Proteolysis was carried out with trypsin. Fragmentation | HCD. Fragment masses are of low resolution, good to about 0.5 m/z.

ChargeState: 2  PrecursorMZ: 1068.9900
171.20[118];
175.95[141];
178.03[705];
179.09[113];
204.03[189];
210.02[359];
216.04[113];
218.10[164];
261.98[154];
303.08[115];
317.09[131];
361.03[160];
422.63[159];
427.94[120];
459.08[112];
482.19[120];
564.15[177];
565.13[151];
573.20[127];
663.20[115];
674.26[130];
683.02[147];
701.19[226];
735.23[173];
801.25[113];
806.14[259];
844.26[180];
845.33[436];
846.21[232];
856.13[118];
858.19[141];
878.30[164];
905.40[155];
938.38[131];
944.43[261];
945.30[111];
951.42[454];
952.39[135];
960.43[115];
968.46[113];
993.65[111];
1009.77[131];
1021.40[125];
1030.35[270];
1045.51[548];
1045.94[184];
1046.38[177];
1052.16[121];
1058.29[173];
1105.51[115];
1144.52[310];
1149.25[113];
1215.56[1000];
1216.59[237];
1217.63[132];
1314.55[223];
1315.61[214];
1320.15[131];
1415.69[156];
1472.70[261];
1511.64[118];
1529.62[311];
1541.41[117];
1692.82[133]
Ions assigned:
564.15: y4
701.19: y5 +H
845.33: y7 +SG
944.43: y8 +V
1045.51: y9 +T
1144.52: y10 +V
1215.56: y11 +A
1314.55: y12 +V
1415.69: y13 +T
1472.70: y14 +G
1529.62: y15 +G
1692.82: y16 +Y
968.46: y18++ +EN
905.40: b10-NH3
303.08: y2 or a4
846.21: y7 iso1
945.30: y8 iso1
1216.59: y11 iso1
1315.61: y12 iso1
Match: GSGENYGGTVAVTVSGHTC(cam)QR
Confidence: 0.99
Mods: carbamidomethylation on C19
Precursor error: +0.0 ppm
Share of listed intensity explained: 41%
Cleavages seen: 13 of 20
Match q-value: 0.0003
Neutral mass: 2135.965 Da